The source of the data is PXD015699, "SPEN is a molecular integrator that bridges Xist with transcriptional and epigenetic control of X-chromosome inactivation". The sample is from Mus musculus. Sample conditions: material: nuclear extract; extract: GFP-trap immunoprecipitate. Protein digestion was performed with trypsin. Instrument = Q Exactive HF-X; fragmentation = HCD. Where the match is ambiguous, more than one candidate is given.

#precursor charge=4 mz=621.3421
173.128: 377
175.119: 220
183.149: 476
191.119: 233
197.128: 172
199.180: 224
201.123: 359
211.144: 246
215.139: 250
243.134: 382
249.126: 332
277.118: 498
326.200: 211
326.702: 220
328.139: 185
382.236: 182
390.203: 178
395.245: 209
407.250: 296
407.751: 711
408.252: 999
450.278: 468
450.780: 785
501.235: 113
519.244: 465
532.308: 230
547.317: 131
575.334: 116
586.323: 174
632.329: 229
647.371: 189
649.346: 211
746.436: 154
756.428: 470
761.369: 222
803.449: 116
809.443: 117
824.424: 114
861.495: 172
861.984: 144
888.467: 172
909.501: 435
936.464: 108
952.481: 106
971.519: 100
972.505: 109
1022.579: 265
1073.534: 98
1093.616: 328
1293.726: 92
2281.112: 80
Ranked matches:
1) FEIEIEPIFASLALYDVKEKK (confident, 99%)
Modifications: none; Calculated mass: 2481.3407 Da; Error: -0.6 ppm; Cleavages seen: 12 of 20; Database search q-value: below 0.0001; Source protein: Dedicator of cytokinesis protein 7 (Dock7, Q8R1A4); Protein positions: 274-294; Organism: Mus musculus; Measured neutral mass: 2481.339 Da; Stretches of unproven order: F1-E2, P7-I8, F9-A10, S11-L12, V17-K21
Matched peaks: 211.144 y5^3; 746.436 y6; 909.501 y7; 1022.579 y8; 1093.616 y9; 547.317 y9^2; 1293.726 y11; 647.371 y11^2; 756.428 y13^2; 861.495 y15^2; 277.118 b2; 390.203 b3; 519.244 b4; 632.329 b5; 761.369 b6; 971.519 b8; 501.235 b4-H2O; 249.126 a2